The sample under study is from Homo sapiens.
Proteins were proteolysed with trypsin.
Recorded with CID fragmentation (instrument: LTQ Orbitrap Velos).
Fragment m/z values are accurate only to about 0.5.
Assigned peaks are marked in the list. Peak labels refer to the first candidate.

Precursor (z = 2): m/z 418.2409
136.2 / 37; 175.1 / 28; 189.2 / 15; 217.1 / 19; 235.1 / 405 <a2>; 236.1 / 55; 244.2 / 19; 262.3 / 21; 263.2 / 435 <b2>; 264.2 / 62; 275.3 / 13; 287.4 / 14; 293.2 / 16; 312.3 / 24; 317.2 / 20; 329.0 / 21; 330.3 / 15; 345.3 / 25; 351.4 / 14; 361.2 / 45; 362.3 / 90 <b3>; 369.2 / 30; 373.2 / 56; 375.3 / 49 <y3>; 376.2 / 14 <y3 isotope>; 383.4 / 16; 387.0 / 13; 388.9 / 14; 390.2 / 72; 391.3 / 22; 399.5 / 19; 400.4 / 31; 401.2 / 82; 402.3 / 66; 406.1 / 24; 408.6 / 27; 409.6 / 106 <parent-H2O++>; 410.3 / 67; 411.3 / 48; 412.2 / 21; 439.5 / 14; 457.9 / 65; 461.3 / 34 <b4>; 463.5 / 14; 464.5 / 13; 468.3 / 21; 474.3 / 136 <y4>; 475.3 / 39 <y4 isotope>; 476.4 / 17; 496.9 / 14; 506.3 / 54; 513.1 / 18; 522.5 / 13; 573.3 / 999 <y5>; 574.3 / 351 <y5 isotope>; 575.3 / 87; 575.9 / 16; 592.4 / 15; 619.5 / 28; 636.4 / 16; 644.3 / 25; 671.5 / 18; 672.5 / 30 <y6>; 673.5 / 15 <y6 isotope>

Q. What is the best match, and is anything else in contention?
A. YVVVMPK
Confidence in the match: highly likely, 95%

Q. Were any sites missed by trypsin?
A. Missed sites: 0.

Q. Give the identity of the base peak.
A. m/z 573.3 is due to y5, that is, the last 5 residues (VVMPK), charge 1+.